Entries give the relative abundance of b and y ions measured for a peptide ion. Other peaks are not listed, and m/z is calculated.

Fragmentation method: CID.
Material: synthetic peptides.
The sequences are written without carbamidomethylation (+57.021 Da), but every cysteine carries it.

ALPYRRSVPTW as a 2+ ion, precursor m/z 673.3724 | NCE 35
-----
205.097   5 = y1
282.181   1 = b3
301.176   2 = b5++
306.145   19 = y2
373.203   1 = y6++
379.227   7 = b6++
403.198   68 = y3
422.743   26 = b7++
445.245   1 = b4
451.254   2 = y7++
472.277   30 = b8++
502.266   12 = y4
520.804   7 = b9++
571.327   33 = b10++
581.312   100 = y9++
589.298   1 = y5
601.346   11 = b5
637.854   10 = y10++
745.399   22 = y6
757.447   12 = b6
844.479   4 = b7
901.500   9 = y7
943.547   10 = b8
1040.600   1 = b9
1064.564   1 = y8
1141.648   1 = b10
1161.616   8 = y9
-----

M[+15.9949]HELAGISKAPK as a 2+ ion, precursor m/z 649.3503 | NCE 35
-----
244.166   62 = y2
285.102   65 = b2
315.203   34 = y3
322.211   2 = y6++
328.147   5 = b6++
386.240   7 = y8++
414.144   67 = b3
428.205   2 = b8++
443.298   13 = y4
492.253   7 = b9++
507.303   13 = y10++
527.228   52 = b4
530.330   51 = y5
575.833   40 = y11++
576.298   40 = b11++
598.265   64 = b5
643.414   8 = y6
655.287   8 = b6
700.435   88 = y7
768.371   44 = b7
771.472   92 = y8
855.403   13 = b8
884.556   99 = y9
983.498   46 = b9
1013.599   100 = y10
1054.535   62 = b10
1150.658   6 = y11
1151.588   4 = b11
-----

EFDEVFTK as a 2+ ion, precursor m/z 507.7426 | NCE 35
-----
147.113   3 = y1
248.160   24 = y2
277.118   3 = b2
369.687   3 = y6++
392.145   1 = b3
395.229   100 = y3
443.221   1 = y7++
494.297   67 = y4
521.188   1 = b4
620.256   1 = b5
623.340   10 = y5
738.367   16 = y6
767.325   1 = b6
868.372   1 = b7
885.435   1 = y7
-----

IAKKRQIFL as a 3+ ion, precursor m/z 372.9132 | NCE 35
-----
132.102   8 = y1
157.115   3 = b3++
185.128   3 = b2
221.163   1 = b4++
279.170   3 = y2
299.213   1 = b5++
313.223   1 = b3
363.243   2 = b6++
392.254   1 = y3
402.758   1 = y6++
419.785   6 = b7++
441.318   1 = b4
466.806   27 = y7++
493.319   98 = b8++
502.324   100 = y8++
520.313   1 = y4
597.419   1 = b5
676.414   1 = y5
725.478   1 = b6
804.509   1 = y6
838.562   1 = b7
-----

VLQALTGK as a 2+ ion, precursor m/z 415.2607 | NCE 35
-----
147.113   1 = y1
204.134   3 = y2
213.160   31 = b2
245.155   1 = y5++
305.182   6 = y3
309.184   6 = y6++
341.218   10 = b3
365.727   5 = y7++
489.303   22 = y5
525.340   3 = b5
617.362   100 = y6
626.387   2 = b6
683.409   1 = b7
730.446   5 = y7
-----

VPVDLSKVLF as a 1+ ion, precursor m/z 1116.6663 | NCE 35
-----
378.239   1 = y3
411.224   3 = b4
506.334   2 = y4
524.308   7 = b5
593.366   8 = y5
611.340   5 = b6
706.450   3 = y6
739.435   33 = b7
821.477   6 = y7
838.503   72 = b8
920.545   1 = y8
951.587   100 = b9
1017.598   2 = y9
-----

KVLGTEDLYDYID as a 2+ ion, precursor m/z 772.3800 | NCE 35
-----
228.171   1 = b2
247.129   6 = y2
341.255   4 = b3
372.200   1 = b7++
398.276   1 = b4
410.192   4 = y3
428.742   1 = b8++
499.324   8 = b5
510.274   1 = b9++
525.219   5 = y4
567.787   3 = b10++
628.366   6 = b6
649.319   65 = b11++
688.282   12 = y5
705.861   100 = b12++
743.393   10 = b7
801.367   2 = y6
856.477   17 = b8
916.393   2 = y7
1019.541   28 = b9
1045.436   4 = y8
1134.568   17 = b10
1146.484   1 = y9
1203.505   6 = y10
1297.631   60 = b11
1316.589   4 = y11
1410.715   1 = b12
1415.658   1 = y12
-----

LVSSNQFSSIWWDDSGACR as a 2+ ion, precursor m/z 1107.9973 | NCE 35
-----
335.150   1 = y2
387.224   1 = b4
406.187   1 = y3
463.208   3 = y4
501.267   1 = b5
550.240   13 = y5
629.325   2 = b6
633.272   1 = y10++
665.267   11 = y6
720.304   1 = y12++
776.394   3 = b7
780.294   28 = y7
857.868   1 = y14++
863.426   4 = b8
914.889   2 = y15++
950.458   4 = b9
958.405   6 = y16++
966.373   49 = y8
1001.921   18 = y17++
1051.455   2 = y18++
1063.542   17 = b10
1152.453   100 = y9
1249.621   12 = b11
1265.537   15 = y10
1352.569   17 = y11
1435.700   6 = b12
1439.601   28 = y12
1550.727   4 = b13
1586.669   16 = y13
1665.754   3 = b14
1714.728   3 = y14
1752.786   2 = b15
1809.808   1 = b16
1828.771   2 = y15
1880.845   2 = b17
1915.803   1 = y16
-----